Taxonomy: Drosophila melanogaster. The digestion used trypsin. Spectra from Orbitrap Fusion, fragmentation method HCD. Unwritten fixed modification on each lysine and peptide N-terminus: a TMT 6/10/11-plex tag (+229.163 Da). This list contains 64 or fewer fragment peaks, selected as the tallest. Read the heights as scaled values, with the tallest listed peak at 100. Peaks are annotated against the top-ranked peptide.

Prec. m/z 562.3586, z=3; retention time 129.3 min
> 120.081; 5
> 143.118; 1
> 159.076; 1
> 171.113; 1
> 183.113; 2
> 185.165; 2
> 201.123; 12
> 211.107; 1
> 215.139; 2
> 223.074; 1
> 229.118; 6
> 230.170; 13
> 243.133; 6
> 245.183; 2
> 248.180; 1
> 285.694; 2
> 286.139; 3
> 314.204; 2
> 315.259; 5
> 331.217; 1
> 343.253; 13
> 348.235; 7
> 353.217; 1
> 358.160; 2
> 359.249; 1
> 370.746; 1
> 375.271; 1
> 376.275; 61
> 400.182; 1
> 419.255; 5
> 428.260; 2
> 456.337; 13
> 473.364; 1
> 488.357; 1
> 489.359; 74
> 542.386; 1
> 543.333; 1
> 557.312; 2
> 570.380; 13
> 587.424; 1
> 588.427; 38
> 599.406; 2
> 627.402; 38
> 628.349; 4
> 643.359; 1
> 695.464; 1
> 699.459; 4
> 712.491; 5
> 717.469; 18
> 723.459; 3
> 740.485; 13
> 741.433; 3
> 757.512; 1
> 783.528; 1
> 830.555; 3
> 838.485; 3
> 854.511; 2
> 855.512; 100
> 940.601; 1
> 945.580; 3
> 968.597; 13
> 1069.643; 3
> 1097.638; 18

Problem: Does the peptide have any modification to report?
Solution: Modifications to report: none.

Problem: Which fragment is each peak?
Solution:
376.275 → y_1+
489.359 → y_2+
245.183 → y_2++
588.427 → y_3+
717.469 → y_4+
830.555 → y_5+
945.580 → y_6+
343.253 → b_1+
456.337 → b_2+
570.380 → b_3+
627.402 → b_4+
740.485 → b_5+
855.512 → b_6+
968.597 → b_7+
1097.638 → b_8+
359.249 → y_1-NH3+
699.459 → y_4-H2O+
723.459 → b_5-NH3+
838.485 → b_6-NH3+
315.259 → a_1+
542.386 → a_3+
599.406 → a_4+
712.491 → a_5+
940.601 → a_7+
1069.643 → a_8+
143.118 → internal-GL-CO
171.113 → internal-GL
201.123 → internal-LD-CO
215.139 → internal-LE-CO
229.118 → internal-LD
243.133 → internal-LE
286.139 → internal-GLD
358.160 → internal-DLE
400.182 → internal-NGLD
230.170 → whole tag

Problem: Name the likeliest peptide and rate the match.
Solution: ILNGLDLEVLK 0.99

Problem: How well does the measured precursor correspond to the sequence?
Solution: Using the theoretical m/z of 562.3586, one obtains an error of 0.0 ppm.

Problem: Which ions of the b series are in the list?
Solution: b1, b2, b3, b4, b5, b6, b7 and b8.

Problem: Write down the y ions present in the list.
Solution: y1, y2, y3, y4, y5 and y6.

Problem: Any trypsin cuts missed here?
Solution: Count: 0.